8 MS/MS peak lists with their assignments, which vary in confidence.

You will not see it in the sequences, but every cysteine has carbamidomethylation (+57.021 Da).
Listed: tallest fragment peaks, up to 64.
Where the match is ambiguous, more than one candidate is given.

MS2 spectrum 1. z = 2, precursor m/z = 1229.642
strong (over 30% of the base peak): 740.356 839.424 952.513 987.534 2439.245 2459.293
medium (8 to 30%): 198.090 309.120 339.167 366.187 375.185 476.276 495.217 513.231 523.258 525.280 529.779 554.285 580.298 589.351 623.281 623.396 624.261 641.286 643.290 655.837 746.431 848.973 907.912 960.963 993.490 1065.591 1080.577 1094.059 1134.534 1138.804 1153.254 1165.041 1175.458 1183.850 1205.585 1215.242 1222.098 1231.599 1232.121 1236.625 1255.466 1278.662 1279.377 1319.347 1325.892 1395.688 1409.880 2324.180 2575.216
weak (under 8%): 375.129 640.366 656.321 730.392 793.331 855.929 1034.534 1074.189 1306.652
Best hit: LN[Ammonia-loss]SNTQVVLLSATM[Oxidation]PSDVLEVTK
Conf.: very low
Lower-ranked matches: LNSN[Ammonia-loss]TQVVLLSATM[Oxidation]PSDVLEVTK, very low
Too few site-determining ions to place the modification firmly.
Measured neutral mass: 2457.269 Da
Ions assigned, taking the likeliest candidate:
476.276  y4
589.351  y5
987.534  y9
1306.652  y12
513.231  b5
641.286  b6
740.356  b7
839.424  b8
952.513  b9
1065.591  b10
495.217  b5-H2O
623.281  b6-H2O
624.261  b6-NH3

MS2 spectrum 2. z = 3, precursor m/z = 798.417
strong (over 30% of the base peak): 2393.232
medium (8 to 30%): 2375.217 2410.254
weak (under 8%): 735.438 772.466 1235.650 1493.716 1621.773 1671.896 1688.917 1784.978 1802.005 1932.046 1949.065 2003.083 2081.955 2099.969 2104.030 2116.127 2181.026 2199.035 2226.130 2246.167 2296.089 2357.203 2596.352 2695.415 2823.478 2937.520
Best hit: none found
Measured neutral mass: 2392.229 Da

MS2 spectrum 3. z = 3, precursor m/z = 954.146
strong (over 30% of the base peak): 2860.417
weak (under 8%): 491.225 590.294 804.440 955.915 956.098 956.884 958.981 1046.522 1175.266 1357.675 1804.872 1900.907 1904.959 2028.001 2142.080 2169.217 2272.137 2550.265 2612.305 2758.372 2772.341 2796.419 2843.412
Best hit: TFNQVEIKPEM[Oxidation]IGHYLGEFSITYK
Conf.: high
Lower-ranked matches: none
PTMs: oxidation on M11
Elemental formula: C132H198N30O39S
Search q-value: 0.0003
Source protein: Small ribosomal subunit protein uS19 (Rps15, P62843)
Species: Mus musculus
Measured neutral mass: 2859.416 Da
Ions assigned:
1357.675  y11
1900.907  y16
2142.080  y18
2612.305  y22
491.225  b4
590.294  b5
958.981  b16++
2860.417  p

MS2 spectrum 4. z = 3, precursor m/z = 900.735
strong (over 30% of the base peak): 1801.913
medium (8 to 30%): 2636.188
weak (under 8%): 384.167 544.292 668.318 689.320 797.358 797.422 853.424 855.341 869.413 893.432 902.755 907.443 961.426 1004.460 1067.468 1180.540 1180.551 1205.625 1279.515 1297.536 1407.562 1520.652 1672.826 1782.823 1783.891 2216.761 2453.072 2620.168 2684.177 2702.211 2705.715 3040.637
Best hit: M[Dioxidation]VHNGIEYGDMQLICEAYHLM[Oxidation]K
Conf.: very low
Lower-ranked matches: MVHNGIEYGDM[Dioxidation]QLICEAYHLM[Oxidation]K, very low
Too few site-determining ions to place the modification firmly.
Measured neutral mass: 2699.183 Da
Ions assigned, taking the likeliest candidate:
544.292  y4
907.443  y7
1067.468  y8
1180.551  y9
1279.515  b11
1407.562  b12
1520.652  b13

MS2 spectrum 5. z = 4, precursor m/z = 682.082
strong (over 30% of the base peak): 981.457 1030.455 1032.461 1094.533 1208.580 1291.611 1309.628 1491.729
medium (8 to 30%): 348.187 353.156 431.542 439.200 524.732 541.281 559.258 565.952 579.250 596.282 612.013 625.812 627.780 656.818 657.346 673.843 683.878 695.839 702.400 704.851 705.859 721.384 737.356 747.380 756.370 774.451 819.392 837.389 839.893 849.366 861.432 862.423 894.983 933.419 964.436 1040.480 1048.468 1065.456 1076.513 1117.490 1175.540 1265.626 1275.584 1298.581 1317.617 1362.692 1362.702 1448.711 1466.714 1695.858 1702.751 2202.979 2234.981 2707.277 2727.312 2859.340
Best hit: TNHIGHTGYLNTVTVSPDGS[Dehydrated]LCASGGK
Conf.: very low
Lower-ranked matches: TNHIGHTGYLNTVTVSPD[Dehydrated]GSLCASGGK, very low
Too few site-determining ions to place the modification firmly.
Measured neutral mass: 2724.299 Da
Ions assigned, taking the likeliest candidate:
348.187  y4
579.250  y6
933.419  y10
1030.455  y11
1117.490  y12
559.258  y12++
1317.617  y14
656.818  y26++++
353.156  b3
981.457  b9
1094.533  b10
1208.580  b11
1309.628  b12
704.851  b13++
1695.858  b16
565.952  b16+++
964.436  b9-NH3
1076.513  b10-H2O
596.282  b11-NH3++
1291.611  b12-H2O
695.839  b13-H2O++
1491.729  b14-H2O

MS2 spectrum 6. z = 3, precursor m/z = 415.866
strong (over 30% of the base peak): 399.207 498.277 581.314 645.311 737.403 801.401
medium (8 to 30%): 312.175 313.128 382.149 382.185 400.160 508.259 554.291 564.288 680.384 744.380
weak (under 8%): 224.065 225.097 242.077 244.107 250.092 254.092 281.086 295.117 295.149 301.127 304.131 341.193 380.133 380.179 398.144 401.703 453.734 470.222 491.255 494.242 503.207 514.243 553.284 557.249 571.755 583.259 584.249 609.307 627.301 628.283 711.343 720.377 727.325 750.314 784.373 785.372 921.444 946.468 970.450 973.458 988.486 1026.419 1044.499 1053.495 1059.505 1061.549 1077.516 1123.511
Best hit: SNGWGVM[Oxidation]VSHR
Conf.: very high
Lower-ranked matches: none
PTMs: oxidation on M7
Elemental formula: C52H80N18O16S
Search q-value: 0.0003
Measured neutral mass: 1244.576 Da
Ions assigned:
312.175  y2
399.207  y3
498.277  y4
645.311  y5
744.380  y6
801.401  y7
494.242  y8++
1044.499  y9
295.149  y2-NH3
382.185  y3-NH3
581.314  y5-CH4SO
627.301  y5-H2O
628.283  y5-NH3
680.384  y6-CH4SO
737.403  y7-CH4SO
784.373  y7-NH3
970.450  y8-NH3
514.243  y9-NH3++
242.077  b3-NH3
583.259  b6-H2O
584.249  b6-NH3
225.097  internal SH
244.107  internal GW
301.127  internal GWG
304.131  internal GVM[Oxidation]

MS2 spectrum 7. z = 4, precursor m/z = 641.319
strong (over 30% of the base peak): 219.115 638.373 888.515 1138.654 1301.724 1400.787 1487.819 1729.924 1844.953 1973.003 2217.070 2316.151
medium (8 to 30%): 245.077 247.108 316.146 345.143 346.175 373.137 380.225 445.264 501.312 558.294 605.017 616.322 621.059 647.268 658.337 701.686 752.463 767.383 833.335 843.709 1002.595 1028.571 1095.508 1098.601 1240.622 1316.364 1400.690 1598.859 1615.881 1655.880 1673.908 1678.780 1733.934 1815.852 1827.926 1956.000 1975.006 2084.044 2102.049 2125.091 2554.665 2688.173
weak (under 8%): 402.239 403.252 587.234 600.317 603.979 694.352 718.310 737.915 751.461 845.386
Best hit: M[Oxidation]VVN[Deamidated]EGADGGQSVYHIHLHVLGGR
Conf.: high
Lower-ranked matches: none
PTMs: oxidation on M1 and deamidation on N4
Elemental formula: C110H172N34O35S
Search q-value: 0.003
Source protein: Adenosine 5'-monophosphoramidase HINT1 (Hint1, P70349)
Species: Mus musculus
Measured neutral mass: 2561.247 Da
Ions assigned:
402.239  y4
501.312  y5
638.373  y6
751.461  y7
888.515  y8
1138.654  y10
380.225  y10+++
1301.724  y11
1400.787  y12
1487.819  y13
1615.881  y14
1729.924  y16
1844.953  y17
1973.003  y19
658.337  y19+++
2102.049  y20
2217.070  y21
2316.151  y22
247.108  b2
346.175  b3
647.268  b6
718.310  b7
833.335  b8
1598.859  y14-NH3
1655.880  y15-NH3
1827.926  y17-NH3
1956.000  y19-NH3
2084.044  y20-H2O
219.115  a2
245.077  internal N[Deamidated]E
373.137  internal N[Deamidated]EGA

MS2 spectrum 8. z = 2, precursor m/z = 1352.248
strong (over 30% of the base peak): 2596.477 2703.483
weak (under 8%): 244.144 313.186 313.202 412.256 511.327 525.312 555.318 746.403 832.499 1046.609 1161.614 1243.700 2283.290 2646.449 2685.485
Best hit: AQLVVIAHDVDP[Oxidation]IELVVFLPALCR
Conf.: very low
Lower-ranked matches: AQLVVIAHDVDPIELVVFLP[Oxidation]ALCR, very low
Too few site-determining ions to place the modification firmly.
Measured neutral mass: 2702.481 Da
Ions assigned, taking the likeliest candidate:
313.186  b3
412.256  b4
511.327  b5
832.499  b8
1046.609  b10
1161.614  b11
1243.700  y22-H2O++
2703.483  p

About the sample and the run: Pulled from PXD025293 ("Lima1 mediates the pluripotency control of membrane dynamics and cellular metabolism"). The sample originates from Mus musculus. Digestion of the proteins employed trypsin. Spectra were acquired on timsTOF Pro. Charge deconvolution was applied to those fragments whose charge was readable.